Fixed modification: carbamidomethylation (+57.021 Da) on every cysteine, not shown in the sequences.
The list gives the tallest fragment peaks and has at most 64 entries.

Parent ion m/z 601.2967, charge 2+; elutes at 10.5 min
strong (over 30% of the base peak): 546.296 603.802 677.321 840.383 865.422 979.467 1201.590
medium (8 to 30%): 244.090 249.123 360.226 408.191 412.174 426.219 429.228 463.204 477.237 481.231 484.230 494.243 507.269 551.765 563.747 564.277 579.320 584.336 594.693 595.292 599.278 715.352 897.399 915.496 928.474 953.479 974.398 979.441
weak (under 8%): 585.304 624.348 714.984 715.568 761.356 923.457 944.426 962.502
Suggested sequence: TFIYNHHNR
Confidence: 0.99
Molecular formula: C54H76N18O14
Cleavages seen: 4 of 8
Species: Flavobacterium johnsoniae
Measured neutral mass: 1200.579 Da
Annotation:
m/z 1201.59: p+
m/z 677.32: y5+
m/z 840.38: y6+
m/z 426.22: y3+
m/z 477.24: y7++
m/z 249.12: b2+

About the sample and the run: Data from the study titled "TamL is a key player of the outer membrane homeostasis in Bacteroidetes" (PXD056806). The biological source of the sample is Flavobacterium johnsoniae. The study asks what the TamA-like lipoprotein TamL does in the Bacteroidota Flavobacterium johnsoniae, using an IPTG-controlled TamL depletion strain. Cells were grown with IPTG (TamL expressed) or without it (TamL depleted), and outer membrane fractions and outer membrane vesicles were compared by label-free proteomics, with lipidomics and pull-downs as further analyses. Sample conditions: medium: CYE medium. The peptides result from digestion with trypsin. Instrument used: timsTOF Pro.